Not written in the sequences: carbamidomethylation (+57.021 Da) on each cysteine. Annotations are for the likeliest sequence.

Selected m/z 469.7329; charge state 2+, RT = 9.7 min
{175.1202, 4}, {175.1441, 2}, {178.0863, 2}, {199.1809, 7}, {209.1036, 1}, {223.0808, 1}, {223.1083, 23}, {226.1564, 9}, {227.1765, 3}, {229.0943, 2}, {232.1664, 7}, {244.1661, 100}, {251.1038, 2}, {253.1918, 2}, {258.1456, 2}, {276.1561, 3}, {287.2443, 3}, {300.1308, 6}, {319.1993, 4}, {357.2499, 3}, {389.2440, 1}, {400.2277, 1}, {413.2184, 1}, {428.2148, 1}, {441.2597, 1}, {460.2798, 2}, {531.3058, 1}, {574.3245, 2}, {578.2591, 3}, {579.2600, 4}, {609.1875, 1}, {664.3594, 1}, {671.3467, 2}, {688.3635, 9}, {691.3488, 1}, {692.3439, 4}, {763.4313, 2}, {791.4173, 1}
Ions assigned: 276.1561 (y2 +EK) | 389.2440 (y3 +L) | 460.2798 (y4 +A) | 574.3245 (y5 +N) | 688.3635 (y6 +N) | 251.1038 (b2 +SY) | 258.1456 (y2-H2O) | 671.3467 (y6-NH3) | 223.1083 (a2) | 300.1308 (int. NNA) | 413.2184 (int. NNAL) | 428.2148 (int. NALE)
Hits:
  SYNNALEK 0.99
Formula: C40H63N11O15
Matched intensity: 24%
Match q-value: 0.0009
Source protein: Polycystin-2-like protein 2 (PKD2L2, A0A8U0SS07)
Position in protein: 518-525

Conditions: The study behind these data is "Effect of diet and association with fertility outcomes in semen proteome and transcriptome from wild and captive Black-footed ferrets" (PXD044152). The sample originates from Mustela nigripes. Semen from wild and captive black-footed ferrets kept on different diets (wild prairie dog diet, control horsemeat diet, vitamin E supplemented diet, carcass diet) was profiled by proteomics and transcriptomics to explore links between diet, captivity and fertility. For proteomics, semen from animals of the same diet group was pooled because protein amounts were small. Semen pellets lysed in RIPA buffer with protease/phosphatase inhibitors; S-Trap tryptic digestion; C18 nanoLC (60 min) on Orbitrap Exploris 480, data-dependent top-30 HCD acquisition; label-free quantification with MSFragger/IonQuant. Recorded for this sample: material: semen (pooled by diet group); method: C18 nanoLC 60 min, Orbitrap Exploris 480, data-dependent acquisition. Proteolysis: trypsin.